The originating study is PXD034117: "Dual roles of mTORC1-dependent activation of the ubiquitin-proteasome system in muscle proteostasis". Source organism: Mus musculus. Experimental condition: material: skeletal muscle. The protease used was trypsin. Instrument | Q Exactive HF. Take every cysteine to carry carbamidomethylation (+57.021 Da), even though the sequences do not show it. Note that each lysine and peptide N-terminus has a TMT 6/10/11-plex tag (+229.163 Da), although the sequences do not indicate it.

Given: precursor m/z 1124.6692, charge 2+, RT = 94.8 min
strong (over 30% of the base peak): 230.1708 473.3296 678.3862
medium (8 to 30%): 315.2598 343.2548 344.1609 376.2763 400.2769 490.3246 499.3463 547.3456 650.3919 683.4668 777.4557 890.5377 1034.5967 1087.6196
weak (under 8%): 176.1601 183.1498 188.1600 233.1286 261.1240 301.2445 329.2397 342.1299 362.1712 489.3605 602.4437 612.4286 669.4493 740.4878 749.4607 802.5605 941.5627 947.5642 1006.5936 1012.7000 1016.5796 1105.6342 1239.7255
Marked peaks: 376.2763 y1 | 473.3296 y2 | 683.4668 y4 | 343.2548 b1 | 490.3246 b2 | 547.3456 b3 | 678.3862 b4 | 777.4557 b5 | 890.5377 b6 | 947.5642 b7 | 1034.5967 b8 | 1105.6342 b9 | 1016.5796 b8-H2O | 1087.6196 b9-H2O | 315.2598 a1 | 650.3919 a4 | 749.4607 a5 | 1006.5936 a8 | 233.1286 internal PY-CO | 261.1240 internal PY | 344.1609 internal PYT-H2O | 362.1712 internal PYT | 230.1708 cleaved tag
Best hit: LFGMVLGSAPYTVPLPK (0.99)
Modified residues: only the fixed ones | Chemical formula: C102[13C]8H176N20[15N]2O25S | Calculated mass: 2247.3107 Da | Precursor error: +5.9 ppm | Cleavages seen: 12 of 16 | Protein's organism: Mus musculus | Precursor neutral mass: 2247.324 Da | Stretches of unproven order: P10-V13, P14-L15